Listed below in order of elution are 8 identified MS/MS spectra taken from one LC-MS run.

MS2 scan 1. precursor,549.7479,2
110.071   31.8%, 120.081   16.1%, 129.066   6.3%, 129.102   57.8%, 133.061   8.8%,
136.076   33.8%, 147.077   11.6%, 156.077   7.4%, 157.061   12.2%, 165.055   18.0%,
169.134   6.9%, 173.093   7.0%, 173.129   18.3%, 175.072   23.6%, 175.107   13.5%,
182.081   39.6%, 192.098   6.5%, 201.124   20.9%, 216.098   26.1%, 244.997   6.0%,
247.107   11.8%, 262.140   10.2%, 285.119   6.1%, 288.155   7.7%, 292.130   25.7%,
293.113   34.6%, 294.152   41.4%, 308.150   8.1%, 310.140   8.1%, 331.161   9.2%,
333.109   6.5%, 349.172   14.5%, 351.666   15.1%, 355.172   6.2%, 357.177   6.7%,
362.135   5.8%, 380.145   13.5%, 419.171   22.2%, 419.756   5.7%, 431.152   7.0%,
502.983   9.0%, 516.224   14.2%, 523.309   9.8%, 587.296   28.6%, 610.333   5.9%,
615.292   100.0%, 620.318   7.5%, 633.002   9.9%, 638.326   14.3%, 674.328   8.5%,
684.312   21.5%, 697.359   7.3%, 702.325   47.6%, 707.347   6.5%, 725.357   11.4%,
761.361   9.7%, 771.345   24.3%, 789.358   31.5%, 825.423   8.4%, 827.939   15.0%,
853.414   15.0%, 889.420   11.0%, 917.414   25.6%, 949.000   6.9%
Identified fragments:
136.076	imm Y
147.077	SS-CO internal
157.061	SS-H2O internal
175.072	SS internal
182.081	y1
216.098	SQ internal
292.130	y2-H2O
293.113	y2-NH3
308.150	b5++
310.140	y2
351.666	b6++
355.172	b3-CH4SO
380.145	y3-NH3
419.171	b3
516.224	b4
587.296	a5
615.292	b5
638.326	b6-CH4SO
674.328	a6
684.312	b6-H2O
702.325	b6
725.357	b7-CH4SO
761.361	a7
771.345	b7-H2O
789.358	b7
853.414	b8-CH4SO
889.420	a8
917.414	b8
Candidate sequences:
1. M[Oxidation]RDPVSSQY [near certain]
Residues whose order the peaks leave open: M1-D3

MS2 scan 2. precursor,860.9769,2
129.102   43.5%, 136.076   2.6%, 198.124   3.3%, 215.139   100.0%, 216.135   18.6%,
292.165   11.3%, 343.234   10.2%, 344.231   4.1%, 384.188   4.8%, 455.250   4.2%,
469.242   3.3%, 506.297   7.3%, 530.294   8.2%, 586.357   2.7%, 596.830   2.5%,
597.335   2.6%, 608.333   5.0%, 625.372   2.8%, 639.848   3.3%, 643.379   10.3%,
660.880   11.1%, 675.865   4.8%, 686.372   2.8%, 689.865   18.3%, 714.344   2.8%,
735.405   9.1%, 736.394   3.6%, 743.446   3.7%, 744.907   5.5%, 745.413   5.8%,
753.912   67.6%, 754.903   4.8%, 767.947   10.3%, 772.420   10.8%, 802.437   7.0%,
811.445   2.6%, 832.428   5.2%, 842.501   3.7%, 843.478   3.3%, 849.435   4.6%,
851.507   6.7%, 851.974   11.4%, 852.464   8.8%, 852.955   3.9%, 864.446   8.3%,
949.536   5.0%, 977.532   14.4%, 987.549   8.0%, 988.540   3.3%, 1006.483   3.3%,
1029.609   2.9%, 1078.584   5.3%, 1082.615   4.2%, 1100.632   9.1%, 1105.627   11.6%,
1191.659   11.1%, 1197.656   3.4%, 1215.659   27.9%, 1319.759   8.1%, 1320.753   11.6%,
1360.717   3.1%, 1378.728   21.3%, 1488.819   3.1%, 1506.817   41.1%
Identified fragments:
136.076	imm Y
198.124	SK-H2O internal
215.139	y2
216.135	SK internal
292.165	YK internal
343.234	y3
344.231	SKK internal
384.188	b4-H2O
506.297	y4
530.294	b5
608.333	b11++
625.372	b6-H2O
643.379	b6
689.865	b12++
744.907	b13-H2O++
745.413	b13-H2O++ isotope
753.912	b13++
767.947	y13++
772.420	b7
802.437	b14++
851.974	precursor-H2O++
852.464	precursor-NH3++
949.536	y8
987.549	b9
1078.584	y9
1082.615	b10-H2O
1100.632	b10
1191.659	y10
1197.656	b11-H2O
1215.659	b11
1319.759	y11
1320.753	y11 isotope
1360.717	b12-H2O
1378.728	b12
1488.819	b13-H2O
1506.817	b13
Candidate sequences:
1. ADSKKLESKLDYKPV [near certain]
Residues whose order the peaks leave open: A1-D2, S3-K4, S8-K9

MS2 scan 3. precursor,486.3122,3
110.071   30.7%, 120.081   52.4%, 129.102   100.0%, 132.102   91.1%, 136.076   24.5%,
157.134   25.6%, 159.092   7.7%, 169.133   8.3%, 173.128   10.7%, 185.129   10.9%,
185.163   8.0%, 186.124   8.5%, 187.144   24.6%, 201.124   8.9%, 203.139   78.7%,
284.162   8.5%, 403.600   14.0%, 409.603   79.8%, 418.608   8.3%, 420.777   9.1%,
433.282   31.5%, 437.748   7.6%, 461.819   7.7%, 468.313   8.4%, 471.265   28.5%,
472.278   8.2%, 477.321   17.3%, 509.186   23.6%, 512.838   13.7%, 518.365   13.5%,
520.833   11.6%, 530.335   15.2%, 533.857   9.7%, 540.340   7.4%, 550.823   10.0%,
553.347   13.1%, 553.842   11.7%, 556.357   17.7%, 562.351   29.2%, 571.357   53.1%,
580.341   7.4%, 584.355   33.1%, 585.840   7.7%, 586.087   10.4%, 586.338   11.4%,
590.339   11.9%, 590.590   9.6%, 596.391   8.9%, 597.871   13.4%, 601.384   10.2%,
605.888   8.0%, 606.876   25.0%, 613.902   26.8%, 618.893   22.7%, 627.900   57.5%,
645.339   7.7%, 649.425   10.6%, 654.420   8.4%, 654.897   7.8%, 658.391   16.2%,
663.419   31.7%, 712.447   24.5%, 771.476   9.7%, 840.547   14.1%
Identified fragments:
132.102	y1
185.129	y2-H2O
203.139	y2
420.777	b7++
468.313	b8-H2O++
471.265	b4
477.321	b8++
520.833	b9++
556.357	a5
562.351	b10-H2O++
571.357	b10++
584.355	b5
618.893	b11-H2O++
627.900	b11++
663.419	b12++
712.447	b6
840.547	b7
Candidate sequences:
1. RLNSIKKLSTIAL [near certain]
Residues whose order the peaks leave open: R1-S4

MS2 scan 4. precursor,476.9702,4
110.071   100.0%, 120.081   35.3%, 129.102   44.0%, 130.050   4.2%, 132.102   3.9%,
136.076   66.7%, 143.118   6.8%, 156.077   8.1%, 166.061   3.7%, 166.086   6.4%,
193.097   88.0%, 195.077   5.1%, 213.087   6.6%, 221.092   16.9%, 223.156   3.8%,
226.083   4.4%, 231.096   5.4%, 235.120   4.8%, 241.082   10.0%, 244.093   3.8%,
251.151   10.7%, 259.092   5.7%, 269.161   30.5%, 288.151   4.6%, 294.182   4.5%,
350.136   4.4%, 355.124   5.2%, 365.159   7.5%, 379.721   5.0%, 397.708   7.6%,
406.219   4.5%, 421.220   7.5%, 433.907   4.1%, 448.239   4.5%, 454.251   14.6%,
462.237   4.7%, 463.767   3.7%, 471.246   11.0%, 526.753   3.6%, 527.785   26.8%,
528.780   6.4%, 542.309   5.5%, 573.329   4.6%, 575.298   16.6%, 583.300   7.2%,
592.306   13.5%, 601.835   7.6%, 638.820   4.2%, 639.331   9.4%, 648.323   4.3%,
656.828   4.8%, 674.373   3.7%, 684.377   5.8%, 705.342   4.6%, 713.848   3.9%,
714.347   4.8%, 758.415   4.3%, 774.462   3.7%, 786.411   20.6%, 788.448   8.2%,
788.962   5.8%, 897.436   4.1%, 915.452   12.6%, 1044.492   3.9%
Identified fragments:
110.071	imm H
120.081	imm F
132.102	y1
136.076	y3+++
193.097	a2
221.092	b2
226.083	EN-H2O internal
231.096	EE-CO internal
241.082	EE-H2O internal
244.093	EN internal
251.151	y2-H2O
259.092	EE internal
269.161	y2
350.136	b3
397.708	y6++
406.219	y3
454.251	y7++
527.785	y8++
583.300	y9-H2O++
592.306	y9++
656.828	y10++
705.342	y11-NH3++
713.848	y11++
714.347	y11++ isotope
Candidate sequences:
1. GYEENEEFLRTMHHL [near certain]
Residues whose order the peaks leave open: G1-Y2, R10-M12

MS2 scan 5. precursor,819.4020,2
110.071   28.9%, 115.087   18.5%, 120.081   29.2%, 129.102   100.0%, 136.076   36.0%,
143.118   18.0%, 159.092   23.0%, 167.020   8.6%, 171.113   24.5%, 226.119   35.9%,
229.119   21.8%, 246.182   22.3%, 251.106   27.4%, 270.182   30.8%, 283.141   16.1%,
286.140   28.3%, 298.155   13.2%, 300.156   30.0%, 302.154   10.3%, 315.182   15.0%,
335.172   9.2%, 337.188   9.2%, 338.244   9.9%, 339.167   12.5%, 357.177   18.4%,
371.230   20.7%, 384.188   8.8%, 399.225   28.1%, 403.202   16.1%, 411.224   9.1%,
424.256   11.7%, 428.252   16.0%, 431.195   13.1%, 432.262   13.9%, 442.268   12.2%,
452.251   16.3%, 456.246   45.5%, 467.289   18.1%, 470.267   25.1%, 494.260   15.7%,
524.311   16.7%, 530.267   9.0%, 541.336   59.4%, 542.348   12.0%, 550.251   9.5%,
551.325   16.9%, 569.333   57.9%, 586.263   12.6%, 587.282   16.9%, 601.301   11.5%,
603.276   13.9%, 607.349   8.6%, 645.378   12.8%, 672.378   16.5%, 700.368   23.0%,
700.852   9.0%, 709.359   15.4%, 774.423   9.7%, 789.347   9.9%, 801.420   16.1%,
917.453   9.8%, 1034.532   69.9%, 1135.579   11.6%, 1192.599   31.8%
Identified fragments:
136.076	imm Y
159.092	imm W
246.182	y2
432.262	y3
586.263	b6-H2O
645.378	y6
700.852	y13-NH3++
709.359	y13++
774.423	y7
1034.532	y9
1135.579	y10
1192.599	y11
Candidate sequences:
1. YGPQGTPYEGGVWKV [near certain]
Residues whose order the peaks leave open: Y1-G2, P3-Q4, P7-Y8, G10-V12, K14-V15

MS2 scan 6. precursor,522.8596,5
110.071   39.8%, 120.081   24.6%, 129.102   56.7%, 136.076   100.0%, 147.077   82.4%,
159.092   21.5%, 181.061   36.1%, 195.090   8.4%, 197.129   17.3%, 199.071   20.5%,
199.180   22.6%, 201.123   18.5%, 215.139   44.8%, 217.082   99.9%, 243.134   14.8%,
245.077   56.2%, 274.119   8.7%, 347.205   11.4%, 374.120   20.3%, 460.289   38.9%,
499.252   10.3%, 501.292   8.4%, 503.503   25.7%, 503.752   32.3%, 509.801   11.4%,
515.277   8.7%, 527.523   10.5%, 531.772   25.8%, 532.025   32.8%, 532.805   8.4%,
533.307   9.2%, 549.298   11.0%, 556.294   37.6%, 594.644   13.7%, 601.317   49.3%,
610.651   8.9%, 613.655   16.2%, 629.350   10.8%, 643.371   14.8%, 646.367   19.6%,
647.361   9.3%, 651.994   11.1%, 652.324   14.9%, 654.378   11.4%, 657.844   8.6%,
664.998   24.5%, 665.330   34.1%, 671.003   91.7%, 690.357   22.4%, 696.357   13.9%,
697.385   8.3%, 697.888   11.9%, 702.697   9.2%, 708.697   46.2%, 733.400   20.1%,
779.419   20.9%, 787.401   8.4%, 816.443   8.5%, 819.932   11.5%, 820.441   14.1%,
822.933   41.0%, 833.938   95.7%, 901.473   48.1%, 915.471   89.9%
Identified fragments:
110.071	imm H
136.076	imm Y
159.092	imm W
217.082	a2
245.077	b2
347.205	y3
374.120	b3
460.289	y4
594.644	y15+++
613.655	y16+++
646.367	y5
651.994	y17+++
652.324	y17+++ isotope
654.378	y11++
671.003	y18+++
697.888	y12++
708.697	y19+++
733.400	y6
779.419	y13++
822.933	y14++
Candidate sequences:
1. DEELLGDGHSYSPRAIHSWLTRA [near certain]
Residues whose order the peaks leave open: D1-E2, P13-H17, T21-A23

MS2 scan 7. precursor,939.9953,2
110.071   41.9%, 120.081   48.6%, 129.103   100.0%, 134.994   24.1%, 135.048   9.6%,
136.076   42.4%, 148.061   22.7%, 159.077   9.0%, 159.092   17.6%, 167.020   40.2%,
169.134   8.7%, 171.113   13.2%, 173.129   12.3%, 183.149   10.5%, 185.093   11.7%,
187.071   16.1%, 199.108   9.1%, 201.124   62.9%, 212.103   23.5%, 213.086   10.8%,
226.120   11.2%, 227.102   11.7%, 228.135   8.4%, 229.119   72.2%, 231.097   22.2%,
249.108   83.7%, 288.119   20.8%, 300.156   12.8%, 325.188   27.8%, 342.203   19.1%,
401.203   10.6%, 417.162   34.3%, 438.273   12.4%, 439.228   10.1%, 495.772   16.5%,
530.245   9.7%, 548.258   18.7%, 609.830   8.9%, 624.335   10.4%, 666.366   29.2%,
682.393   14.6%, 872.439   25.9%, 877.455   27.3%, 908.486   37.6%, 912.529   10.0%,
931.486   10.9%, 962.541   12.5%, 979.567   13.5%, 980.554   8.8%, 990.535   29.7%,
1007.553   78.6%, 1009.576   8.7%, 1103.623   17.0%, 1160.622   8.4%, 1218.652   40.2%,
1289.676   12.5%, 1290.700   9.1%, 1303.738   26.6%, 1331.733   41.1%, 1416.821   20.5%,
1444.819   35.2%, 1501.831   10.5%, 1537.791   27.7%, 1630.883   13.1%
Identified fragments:
148.061	y1
159.077	GE-CO internal
171.113	IG internal
185.093	PS internal
187.071	GE internal
199.108	PE-CO internal
201.124	a2
212.103	PN internal
227.102	PE internal
228.135	NI internal
229.119	b2
231.097	y2-H2O
249.108	y2
288.119	GET internal
300.156	IGE internal
325.188	PNI internal
342.203	b3
401.203	IGET internal
417.162	y4-H2O
438.273	PNII internal
495.772	b9-NH3++
530.245	y5-H2O
548.258	y5
609.830	b11++
624.335	PNIIGE internal
666.366	b12++
682.393	b6
872.439	y8
908.486	b8
931.486	precursor-NH3++
990.535	b9-NH3
1007.553	b9
1218.652	b11
1303.738	a12
1331.733	b12
1416.821	a13
1444.819	b13
1501.831	b14
1537.791	y14
1630.883	b15
Candidate sequences:
1. DLLPSRPEVPNIIGETE [near certain]
Residues whose order the peaks leave open: D1-L2, P4-R6, P7-E8, P10-N11

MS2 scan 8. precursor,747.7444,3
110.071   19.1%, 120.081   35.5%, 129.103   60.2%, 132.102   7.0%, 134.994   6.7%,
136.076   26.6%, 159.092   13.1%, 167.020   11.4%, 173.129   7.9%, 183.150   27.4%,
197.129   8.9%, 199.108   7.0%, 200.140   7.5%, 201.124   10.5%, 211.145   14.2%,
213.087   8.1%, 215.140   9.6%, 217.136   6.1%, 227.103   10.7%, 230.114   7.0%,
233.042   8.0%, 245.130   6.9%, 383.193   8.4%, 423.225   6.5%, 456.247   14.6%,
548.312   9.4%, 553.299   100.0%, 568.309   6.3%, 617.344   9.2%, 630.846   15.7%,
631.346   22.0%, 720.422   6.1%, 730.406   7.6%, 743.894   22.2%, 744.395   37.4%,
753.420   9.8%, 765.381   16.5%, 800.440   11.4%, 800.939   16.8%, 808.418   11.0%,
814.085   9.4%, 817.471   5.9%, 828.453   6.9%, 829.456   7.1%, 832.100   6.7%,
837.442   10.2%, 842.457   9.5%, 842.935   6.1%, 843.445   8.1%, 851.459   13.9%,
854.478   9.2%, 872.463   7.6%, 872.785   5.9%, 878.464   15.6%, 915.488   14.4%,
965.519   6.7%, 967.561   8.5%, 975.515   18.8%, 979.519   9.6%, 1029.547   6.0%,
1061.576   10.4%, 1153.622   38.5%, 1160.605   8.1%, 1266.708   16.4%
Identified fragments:
383.193	y7++
423.225	PIPD internal
456.247	y4
553.299	y5
568.309	b11-H2O++
730.406	b14-NH3++
765.381	y7
828.453	b8
829.456	b8 isotope
878.464	y8
975.515	y9
1153.622	b11
1266.708	b12
Candidate sequences:
1. ADLTSLRAPLDIPIPDPPPKD [very likely]
Residues whose order the peaks leave open: A1-A8, P9-D11, P15-D16, P18-D21

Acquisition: Species in the dataset: Escherichia coli and Homo sapiens. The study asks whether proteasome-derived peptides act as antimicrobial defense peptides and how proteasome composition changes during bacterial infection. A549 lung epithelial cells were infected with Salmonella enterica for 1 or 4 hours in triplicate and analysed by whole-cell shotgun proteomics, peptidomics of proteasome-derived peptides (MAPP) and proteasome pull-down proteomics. The sample: strain: A549; material: cells. Sample preparation did not include digestion with a protease. Data were collected with HCD fragmentation on Orbitrap Exploris 480.